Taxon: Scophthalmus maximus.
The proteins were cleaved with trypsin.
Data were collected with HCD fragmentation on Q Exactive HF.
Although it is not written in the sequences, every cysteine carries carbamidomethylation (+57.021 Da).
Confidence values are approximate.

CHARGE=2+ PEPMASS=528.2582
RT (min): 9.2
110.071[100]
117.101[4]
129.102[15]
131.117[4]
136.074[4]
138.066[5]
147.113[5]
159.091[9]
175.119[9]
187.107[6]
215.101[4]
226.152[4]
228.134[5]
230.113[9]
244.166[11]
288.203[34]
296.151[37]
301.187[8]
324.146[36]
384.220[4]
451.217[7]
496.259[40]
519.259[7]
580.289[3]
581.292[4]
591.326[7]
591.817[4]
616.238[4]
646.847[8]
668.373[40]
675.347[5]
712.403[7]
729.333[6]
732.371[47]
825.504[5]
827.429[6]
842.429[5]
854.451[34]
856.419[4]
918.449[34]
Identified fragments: 147.113 y1 +K | 244.166 y2 +P | 301.187 y3 +G | 675.347 y7 | 732.371 y8 +G | 918.449 y9 +W | 324.146 b2 +HW | 129.102 y1-H2O | 668.373 y8-CH4SO | 854.451 y9-CH4SO | 451.217 y9-NH3++ | 296.151 a2 | 496.259 precursor-CH4SO++ | 228.134 internal GGI | 110.071 Imm-H | 159.091 Imm-W
Sequence: HWGGGIM[+15.9949]GPK
How sure: very high
Modifications: oxidation on M7 | Elemental formula: C47H70N14O12S | Theoretical neutral mass: 1054.5018 Da | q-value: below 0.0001 | Neutral mass: 1054.502 Da | Residues the ladder does not order: G4-M7